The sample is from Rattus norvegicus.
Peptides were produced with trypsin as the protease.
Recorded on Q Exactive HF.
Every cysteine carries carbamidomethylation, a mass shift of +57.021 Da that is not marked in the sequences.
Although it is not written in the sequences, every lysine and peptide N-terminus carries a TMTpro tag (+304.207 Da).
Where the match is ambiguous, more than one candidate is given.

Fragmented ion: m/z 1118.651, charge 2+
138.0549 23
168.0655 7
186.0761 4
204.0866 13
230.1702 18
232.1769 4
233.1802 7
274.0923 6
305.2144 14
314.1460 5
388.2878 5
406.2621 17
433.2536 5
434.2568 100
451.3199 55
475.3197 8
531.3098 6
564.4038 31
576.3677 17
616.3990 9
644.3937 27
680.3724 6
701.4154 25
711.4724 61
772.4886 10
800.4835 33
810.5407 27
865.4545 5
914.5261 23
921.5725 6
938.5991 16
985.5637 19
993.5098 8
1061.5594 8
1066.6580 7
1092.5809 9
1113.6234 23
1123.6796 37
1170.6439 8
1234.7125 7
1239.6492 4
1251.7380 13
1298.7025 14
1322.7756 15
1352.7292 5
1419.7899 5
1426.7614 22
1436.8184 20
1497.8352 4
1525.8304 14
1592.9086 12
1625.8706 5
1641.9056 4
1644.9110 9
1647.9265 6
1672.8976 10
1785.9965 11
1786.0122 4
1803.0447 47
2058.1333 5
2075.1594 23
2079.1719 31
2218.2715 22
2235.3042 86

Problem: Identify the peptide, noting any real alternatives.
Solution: EPLGVNAQGQQVFLK
Confidence: high, 99%

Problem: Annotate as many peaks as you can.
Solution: 305.2144 is tag ion; 314.1460 is int(NAQ); 406.2621 is a1; 434.2568 is b1; 451.3199 is y1; 531.3098 is b2; 564.4038 is y2; 616.3990 is a3; 644.3937 is b3; 701.4154 is b4; 711.4724 is y3; 772.4886 is a5; 800.4835 is b5; 810.5407 is y4; 914.5261 is b6; 921.5725 is y5-NH3; 938.5991 is y5; 985.5637 is b7; 1066.6580 is y6; 1113.6234 is b8; 1123.6796 is y7; 1170.6439 is b9; 1234.7125 is y8-NH3; 1251.7380 is y8; 1298.7025 is b10; 1322.7756 is y9; 1419.7899 is y10-NH3; 1426.7614 is b11; 1436.8184 is y10; 1497.8352 is a12; 1525.8304 is b12; 1592.9086 is y12; 1644.9110 is a13; 1672.8976 is b13; 1785.9965 is b14; 1786.0122 is y14-NH3; 1803.0447 is y14

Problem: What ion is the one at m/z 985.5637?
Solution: m/z 985.5637 represents b7, namely the first 7 residues (EPLGVNA), charge 1+.